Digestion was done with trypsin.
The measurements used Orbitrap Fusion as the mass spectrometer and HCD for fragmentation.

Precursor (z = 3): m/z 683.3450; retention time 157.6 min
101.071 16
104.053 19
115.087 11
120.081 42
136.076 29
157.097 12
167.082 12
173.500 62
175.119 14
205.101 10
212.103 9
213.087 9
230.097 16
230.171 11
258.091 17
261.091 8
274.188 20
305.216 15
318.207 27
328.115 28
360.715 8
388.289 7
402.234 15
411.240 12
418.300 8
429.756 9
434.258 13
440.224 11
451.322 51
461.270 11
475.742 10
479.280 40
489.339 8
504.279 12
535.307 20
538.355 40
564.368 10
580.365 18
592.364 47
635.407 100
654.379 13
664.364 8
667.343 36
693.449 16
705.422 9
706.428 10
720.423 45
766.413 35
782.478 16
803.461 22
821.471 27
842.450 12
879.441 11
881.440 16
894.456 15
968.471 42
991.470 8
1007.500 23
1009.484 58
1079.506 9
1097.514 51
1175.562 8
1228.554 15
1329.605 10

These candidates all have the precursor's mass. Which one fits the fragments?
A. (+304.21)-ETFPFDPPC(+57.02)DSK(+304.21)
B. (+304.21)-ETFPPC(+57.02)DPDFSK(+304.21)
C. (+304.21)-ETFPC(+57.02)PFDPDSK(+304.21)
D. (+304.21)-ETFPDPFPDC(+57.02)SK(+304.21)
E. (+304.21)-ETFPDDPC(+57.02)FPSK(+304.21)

Option E.

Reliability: 99%
Labelled peaks: 120.081 -> imm(F) | 305.216 -> cleaved tag | 318.207 -> y3++ | 328.115 -> int PDD | 434.258 -> b1 | 451.322 -> y1 | 535.307 -> b2 | 538.355 -> y2 | 635.407 -> y3 | 654.379 -> a3 | 664.364 -> b3-H2O | 782.478 -> y4 | 894.456 -> b5 | 991.470 -> b6-H2O | 1009.484 -> b6